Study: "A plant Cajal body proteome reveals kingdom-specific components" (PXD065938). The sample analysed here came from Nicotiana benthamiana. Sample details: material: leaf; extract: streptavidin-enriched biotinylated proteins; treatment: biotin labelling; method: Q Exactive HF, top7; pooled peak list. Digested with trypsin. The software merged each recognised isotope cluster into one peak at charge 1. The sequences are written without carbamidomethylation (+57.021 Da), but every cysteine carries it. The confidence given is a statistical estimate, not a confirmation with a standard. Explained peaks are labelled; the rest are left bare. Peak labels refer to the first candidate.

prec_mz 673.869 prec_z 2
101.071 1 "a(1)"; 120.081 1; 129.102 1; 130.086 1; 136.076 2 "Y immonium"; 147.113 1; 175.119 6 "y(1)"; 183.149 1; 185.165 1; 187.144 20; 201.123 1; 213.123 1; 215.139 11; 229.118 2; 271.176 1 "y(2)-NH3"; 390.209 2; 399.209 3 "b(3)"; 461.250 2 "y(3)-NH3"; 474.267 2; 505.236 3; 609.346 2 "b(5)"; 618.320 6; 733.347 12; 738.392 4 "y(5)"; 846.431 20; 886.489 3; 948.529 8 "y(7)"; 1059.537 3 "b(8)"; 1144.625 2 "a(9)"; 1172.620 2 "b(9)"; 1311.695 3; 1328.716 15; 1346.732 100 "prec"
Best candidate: QNRPIPYW[Trp->Kynurenin]IR
How sure: 0.40
Competing matches: none of these (0.60)